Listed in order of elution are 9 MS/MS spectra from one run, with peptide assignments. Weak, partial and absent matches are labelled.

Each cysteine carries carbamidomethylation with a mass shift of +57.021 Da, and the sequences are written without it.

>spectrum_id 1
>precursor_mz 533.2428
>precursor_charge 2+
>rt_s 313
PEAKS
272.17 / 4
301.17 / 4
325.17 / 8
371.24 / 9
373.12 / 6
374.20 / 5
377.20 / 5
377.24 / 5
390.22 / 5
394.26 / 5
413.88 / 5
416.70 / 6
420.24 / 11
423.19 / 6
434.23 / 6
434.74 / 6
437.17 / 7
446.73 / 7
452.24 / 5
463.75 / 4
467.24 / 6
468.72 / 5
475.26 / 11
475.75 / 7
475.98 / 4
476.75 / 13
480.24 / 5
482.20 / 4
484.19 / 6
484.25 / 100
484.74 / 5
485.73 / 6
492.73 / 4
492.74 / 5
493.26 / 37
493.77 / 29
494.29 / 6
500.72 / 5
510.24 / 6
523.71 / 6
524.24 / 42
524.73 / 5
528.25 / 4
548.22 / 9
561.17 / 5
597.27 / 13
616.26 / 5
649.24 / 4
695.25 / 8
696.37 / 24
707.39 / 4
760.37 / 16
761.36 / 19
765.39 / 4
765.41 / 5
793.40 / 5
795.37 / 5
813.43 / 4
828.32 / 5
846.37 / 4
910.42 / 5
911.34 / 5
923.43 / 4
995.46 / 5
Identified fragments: 371.24: y3 | 468.72: y7 2+ | 484.25: precursor-H3PO4 2+ | 510.24: b4-H2O | 524.24: precursor-H2O 2+ | 524.73: precursor-NH3 2+ | 528.25: b4 | 597.27: b5-H3PO4 | 695.25: b5 | 793.40: b7-H3PO4
Call: ENQRS(ph)PVR
Confidence: tentative
Competing matches: none found

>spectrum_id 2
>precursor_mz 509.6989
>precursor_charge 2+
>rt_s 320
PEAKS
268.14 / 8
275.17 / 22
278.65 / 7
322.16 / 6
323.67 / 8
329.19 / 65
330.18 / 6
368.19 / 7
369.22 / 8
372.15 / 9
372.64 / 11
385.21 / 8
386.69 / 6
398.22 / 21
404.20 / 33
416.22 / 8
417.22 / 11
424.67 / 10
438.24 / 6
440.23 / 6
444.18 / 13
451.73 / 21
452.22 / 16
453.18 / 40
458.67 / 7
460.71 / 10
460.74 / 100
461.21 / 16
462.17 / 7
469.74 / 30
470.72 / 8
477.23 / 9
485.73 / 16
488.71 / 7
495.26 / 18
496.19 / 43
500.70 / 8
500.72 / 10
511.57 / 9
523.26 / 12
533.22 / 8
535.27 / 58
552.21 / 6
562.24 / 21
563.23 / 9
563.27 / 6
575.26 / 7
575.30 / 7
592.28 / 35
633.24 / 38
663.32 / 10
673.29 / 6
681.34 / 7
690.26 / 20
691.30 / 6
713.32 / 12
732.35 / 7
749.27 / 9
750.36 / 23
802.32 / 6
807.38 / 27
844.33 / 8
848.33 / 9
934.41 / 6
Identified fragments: no assignments
Call: unassigned

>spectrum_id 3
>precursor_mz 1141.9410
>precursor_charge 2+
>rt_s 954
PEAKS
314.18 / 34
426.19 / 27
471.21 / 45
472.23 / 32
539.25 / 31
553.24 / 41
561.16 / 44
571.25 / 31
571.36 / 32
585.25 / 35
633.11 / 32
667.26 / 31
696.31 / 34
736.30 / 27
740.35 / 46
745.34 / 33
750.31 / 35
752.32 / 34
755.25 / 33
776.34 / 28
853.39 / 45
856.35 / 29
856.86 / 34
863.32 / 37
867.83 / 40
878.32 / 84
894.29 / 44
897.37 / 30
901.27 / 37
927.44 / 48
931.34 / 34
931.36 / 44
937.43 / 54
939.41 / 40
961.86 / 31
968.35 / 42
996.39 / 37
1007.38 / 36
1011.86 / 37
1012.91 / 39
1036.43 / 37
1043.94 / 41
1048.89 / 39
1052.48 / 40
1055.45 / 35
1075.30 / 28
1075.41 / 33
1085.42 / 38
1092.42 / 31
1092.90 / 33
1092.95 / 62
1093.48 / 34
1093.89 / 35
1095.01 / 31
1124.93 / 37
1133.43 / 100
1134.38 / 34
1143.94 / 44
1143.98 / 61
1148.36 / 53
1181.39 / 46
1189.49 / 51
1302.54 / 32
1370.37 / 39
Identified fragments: 539.25: b5-H2O | 561.16: y4 | 996.39: y9-H3PO4 | 1092.95: precursor-H3PO4 2+ | 1133.43: precursor-NH3 2+ | 1181.39: y10 | 1189.49: b12
Call: NSNQLGGNTESSESSETCSS(ph)K
Confidence: doubtful
Competing matches: NSNQLGGNTESSESSETCS(ph)SK (doubtful); NSNQLGGNTESSESS(ph)ETCSSK (doubtful); NSNQLGGNTESSESSET(ph)CSSK (doubtful)

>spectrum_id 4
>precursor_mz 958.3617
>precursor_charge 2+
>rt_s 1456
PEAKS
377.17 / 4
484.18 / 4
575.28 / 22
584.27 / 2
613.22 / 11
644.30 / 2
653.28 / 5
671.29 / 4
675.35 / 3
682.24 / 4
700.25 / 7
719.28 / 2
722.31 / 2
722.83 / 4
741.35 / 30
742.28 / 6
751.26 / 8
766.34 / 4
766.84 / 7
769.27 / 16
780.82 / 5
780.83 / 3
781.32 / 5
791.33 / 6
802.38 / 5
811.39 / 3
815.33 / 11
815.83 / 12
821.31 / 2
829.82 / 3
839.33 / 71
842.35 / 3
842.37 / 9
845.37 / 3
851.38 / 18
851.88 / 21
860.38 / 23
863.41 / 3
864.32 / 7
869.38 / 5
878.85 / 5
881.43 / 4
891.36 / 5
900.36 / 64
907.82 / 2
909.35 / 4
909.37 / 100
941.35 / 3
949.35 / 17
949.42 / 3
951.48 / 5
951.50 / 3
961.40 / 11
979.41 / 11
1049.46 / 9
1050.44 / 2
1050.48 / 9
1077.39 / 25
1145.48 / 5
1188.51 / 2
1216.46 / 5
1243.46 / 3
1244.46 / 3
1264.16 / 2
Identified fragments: no assignments
Call: not identified

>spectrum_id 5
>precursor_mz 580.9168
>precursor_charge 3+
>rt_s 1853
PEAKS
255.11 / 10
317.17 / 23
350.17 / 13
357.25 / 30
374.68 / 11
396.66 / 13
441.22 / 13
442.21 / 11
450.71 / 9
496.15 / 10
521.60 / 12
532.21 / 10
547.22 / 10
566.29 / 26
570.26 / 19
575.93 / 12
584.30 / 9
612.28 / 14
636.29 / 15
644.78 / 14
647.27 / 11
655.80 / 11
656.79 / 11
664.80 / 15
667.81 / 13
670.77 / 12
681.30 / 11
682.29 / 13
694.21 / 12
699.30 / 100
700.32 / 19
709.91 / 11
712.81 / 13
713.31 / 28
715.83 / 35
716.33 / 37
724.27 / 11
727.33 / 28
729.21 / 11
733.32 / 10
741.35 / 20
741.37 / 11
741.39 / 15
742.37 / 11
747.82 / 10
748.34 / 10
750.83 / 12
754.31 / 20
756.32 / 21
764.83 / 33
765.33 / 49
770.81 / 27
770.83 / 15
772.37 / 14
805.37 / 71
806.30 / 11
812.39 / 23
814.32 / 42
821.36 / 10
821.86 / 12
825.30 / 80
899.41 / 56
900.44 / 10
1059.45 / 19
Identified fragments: 441.22: y3 | 570.26: y4 | 584.30: b6-H3PO4 | 664.80: y11-H3PO4 2+ | 681.30: y5-H2O | 699.30: y5 | 765.33: y13-H3PO4 2+ | 770.81: y12 2+ | 812.39: y6 | 814.32: y13 2+ | 899.41: y7 | 1059.45: y8
Call: LSNSS(ph)LCSIEEEHR
Confidence: leaning
Competing matches: LSNS(ph)SLCSIEEEHR (doubtful)

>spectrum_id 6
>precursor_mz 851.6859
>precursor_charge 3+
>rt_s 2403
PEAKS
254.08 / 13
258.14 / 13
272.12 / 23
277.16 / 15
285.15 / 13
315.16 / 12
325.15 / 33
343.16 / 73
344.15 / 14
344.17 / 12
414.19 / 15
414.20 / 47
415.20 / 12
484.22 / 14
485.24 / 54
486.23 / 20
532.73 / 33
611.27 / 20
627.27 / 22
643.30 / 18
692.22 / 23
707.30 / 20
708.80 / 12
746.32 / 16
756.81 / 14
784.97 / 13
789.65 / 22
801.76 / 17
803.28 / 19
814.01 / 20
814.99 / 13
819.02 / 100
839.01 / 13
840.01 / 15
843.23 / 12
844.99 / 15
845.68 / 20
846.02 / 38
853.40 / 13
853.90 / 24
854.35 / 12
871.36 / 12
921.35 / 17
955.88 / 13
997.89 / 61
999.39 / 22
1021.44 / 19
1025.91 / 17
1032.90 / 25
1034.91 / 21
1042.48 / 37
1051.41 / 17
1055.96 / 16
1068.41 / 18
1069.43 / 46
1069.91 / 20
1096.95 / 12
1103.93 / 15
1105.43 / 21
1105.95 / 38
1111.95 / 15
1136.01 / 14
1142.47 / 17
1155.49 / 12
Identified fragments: no assignments
Call: unassigned

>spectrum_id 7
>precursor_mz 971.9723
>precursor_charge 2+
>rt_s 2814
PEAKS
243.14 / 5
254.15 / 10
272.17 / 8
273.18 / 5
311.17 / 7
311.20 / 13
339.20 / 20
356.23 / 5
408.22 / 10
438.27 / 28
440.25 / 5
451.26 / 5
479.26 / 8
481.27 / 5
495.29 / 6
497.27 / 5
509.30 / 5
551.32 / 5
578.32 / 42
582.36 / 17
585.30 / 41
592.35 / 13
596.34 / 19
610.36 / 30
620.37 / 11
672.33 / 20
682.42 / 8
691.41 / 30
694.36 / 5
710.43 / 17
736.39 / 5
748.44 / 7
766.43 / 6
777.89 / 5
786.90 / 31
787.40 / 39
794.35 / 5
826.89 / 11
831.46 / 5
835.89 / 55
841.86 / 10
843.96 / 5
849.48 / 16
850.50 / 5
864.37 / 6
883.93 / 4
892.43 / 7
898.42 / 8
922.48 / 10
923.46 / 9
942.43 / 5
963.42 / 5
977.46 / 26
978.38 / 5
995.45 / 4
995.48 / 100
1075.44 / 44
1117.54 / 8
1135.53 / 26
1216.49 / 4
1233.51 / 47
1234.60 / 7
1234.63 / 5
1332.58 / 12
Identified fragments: no assignments
Call: no reliable match

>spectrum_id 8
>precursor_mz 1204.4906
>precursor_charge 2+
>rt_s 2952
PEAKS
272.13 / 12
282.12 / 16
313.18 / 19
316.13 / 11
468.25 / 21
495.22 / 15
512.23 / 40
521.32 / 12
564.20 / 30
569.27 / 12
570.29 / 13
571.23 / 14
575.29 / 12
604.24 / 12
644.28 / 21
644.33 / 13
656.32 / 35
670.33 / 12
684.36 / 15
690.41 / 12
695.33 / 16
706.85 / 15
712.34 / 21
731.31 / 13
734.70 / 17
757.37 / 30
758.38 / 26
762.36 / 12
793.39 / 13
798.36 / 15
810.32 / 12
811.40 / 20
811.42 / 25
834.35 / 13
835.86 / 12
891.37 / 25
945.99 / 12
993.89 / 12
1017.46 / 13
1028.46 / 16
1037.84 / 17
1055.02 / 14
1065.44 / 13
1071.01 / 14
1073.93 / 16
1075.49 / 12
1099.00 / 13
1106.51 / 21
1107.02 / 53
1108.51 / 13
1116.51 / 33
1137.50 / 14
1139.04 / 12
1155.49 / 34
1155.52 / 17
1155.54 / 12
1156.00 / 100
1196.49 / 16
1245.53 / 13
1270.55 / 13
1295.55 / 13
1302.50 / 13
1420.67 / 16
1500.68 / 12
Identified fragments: 282.12: b3 | 468.25: y4 | 512.23: b5 | 656.32: y6 | 712.34: b7 | 757.37: y7 | 793.39: b8-H2O | 811.42: b8 | 1155.52: precursor-H3PO4 2+ | 1302.50: y12
Call: HGSMVSLVS(ph)GASGY(ph)SATSTSSFK
Confidence: doubtful
Competing matches: HGSMVSLVS(ph)GAS(ph)GYSATSTSSFK (doubtful); HGSMVSLVS(ph)GASGYS(ph)ATSTSSFK (doubtful); HGSMVSLVSGAS(ph)GYS(ph)ATSTSSFK (doubtful)

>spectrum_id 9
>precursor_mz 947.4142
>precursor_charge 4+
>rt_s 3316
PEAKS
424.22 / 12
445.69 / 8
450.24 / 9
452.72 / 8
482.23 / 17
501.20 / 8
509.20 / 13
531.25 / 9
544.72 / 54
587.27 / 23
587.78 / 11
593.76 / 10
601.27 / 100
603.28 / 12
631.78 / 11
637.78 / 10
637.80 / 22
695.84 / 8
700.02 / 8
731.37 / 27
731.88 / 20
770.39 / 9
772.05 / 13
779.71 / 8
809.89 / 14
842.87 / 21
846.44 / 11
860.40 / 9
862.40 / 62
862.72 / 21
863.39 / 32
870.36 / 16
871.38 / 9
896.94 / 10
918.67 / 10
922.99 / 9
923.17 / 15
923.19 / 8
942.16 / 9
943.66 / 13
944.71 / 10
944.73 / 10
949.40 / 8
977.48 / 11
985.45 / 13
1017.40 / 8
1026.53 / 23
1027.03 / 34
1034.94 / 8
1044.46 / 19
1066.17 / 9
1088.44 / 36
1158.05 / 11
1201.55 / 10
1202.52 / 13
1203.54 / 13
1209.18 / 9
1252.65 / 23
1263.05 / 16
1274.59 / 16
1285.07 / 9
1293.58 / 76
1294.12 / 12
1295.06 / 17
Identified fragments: 509.20: b8 2+ | 544.72: b9 2+ | 601.27: b10 2+ | 631.78: y12 2+ | 809.89: y15 2+ | 860.40: y16 2+ | 862.72: y24 3+ | 870.36: b7 | 949.40: y9-H2O | 985.45: b18-H3PO4 2+ | 1017.40: b8 | 1088.44: b9 | 1201.55: b10 | 1263.05: b22 2+ | 1285.07: y24-NH3 2+ | 1293.58: y24 2+
Call: HNLFEDNM(ox)ALPSES(ph)VSSLTDLKPPTGSNQAS(ph)PAR
Confidence: doubtful
Competing matches: HNLFEDNM(ox)ALPSESVS(ph)SLTDLKPPTGSNQAS(ph)PAR (doubtful); HNLFEDNM(ox)ALPSESVSS(ph)LTDLKPPTGSNQAS(ph)PAR (doubtful); HNLFEDNM(ox)ALPS(ph)ESVSSLTDLKPPTGSNQAS(ph)PAR (doubtful)

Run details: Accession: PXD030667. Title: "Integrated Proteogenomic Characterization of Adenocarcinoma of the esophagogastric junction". Sample organism: Homo sapiens. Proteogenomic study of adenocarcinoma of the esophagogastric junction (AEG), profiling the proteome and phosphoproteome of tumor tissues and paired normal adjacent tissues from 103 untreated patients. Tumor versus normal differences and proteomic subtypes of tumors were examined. Digested with trypsin. Tandem mass spectra were obtained on autoflex.